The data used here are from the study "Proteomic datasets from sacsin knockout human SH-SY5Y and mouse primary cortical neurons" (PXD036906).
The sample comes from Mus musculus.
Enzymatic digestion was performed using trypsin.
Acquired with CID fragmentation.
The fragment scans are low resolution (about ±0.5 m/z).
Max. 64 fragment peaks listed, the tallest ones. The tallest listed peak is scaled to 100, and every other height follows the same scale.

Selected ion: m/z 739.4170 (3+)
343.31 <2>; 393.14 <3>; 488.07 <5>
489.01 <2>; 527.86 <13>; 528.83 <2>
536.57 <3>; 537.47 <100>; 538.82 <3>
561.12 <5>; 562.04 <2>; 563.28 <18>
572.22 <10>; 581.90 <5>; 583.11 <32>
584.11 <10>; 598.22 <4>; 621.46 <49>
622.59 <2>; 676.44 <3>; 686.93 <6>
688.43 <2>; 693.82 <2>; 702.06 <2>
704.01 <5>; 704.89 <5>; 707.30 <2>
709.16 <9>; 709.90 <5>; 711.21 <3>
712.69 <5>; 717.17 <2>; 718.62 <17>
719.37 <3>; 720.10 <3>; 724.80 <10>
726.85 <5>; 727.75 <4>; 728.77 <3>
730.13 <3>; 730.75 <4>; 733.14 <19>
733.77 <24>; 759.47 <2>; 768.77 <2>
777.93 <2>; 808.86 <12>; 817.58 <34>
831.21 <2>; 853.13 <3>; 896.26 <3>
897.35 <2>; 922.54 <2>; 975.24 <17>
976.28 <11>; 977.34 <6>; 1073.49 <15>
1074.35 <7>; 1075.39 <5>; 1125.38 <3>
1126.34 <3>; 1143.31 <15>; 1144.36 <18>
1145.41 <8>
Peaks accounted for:
711.21 → y7
1073.49 → y11
537.47 → y11++
1144.36 → y12 +A
621.46 → y13++ +P
768.77 → y16++ +PPT
817.58 → y17++ +P
583.11 → b5
975.24 → b9
1143.31 → b11 +PA
572.22 → b11++
563.28 → b11-H2O++
709.16 → b14-H2O++ or b14-NH3++
808.86 → y17-NH3++ or y17-H2O++
733.14 → precursor-H2O+++
584.11 → b5 isotope
1074.35 → y11 isotope
1145.41 → y12 isotope
Assignment: [+229.1629]-GGPAAPPPTPAPPPAPVAAPTR
Match confidence: 90%
Close rivals: -
Calculated monoisotopic mass: 2215.2316 Da
Explained intensity: 64%
From protein: Sterile alpha motif domain-containing protein 1 (Samd1, D3YXK1)
Position in protein: 117-138
Measured neutral mass: 2215.229 Da
Order not shown by the fragments: G1-A5, P7-T9, P12-A15, P16-R22